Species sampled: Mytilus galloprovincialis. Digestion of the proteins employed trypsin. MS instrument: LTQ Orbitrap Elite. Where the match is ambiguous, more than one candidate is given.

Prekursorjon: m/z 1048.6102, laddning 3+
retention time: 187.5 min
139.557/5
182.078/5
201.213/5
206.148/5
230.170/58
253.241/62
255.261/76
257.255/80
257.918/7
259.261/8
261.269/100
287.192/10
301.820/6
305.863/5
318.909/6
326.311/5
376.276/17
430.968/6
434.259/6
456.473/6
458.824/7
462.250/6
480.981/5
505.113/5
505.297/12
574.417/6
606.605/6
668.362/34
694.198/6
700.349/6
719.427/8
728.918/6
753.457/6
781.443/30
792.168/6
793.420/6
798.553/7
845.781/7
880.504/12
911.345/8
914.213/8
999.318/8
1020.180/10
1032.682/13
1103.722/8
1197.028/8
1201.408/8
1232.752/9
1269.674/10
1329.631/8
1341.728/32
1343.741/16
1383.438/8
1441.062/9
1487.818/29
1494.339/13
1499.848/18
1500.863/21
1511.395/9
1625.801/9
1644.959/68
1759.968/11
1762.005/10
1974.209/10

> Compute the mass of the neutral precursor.
3142.809 Da; that is (m/z − 1.00728) times 3.

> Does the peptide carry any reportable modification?
Yes, it is modified: a TMT 6/10/11-plex tag on the N-terminus, a TMT 6/10/11-plex tag on K8, a TMT 6/10/11-plex tag on K18 and a TMT 6/10/11-plex tag on K20.

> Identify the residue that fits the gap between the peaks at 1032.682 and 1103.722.
The interval measures 71.040 and matches alanine (A), residue mass 71.037.

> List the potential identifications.
[+229.1629]-GFAYIVFK[+229.1629]DPSEVEAALK[+229.1629]DK[+229.1629]
ID confidence: very strong, 99%

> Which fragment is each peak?
230.170: tag ion, 287.192: b1, 376.276: y1, 434.259: b2, 505.297: b3, 668.362: b4, 719.427: internal VFK[+229.1629]D, 781.443: b5, 880.504: b6, 1032.682: y5, 1103.722: y6, 1232.752: y7, 1499.848: b9, 1500.863: b9 isotope, 1644.959: y11, 1759.968: y12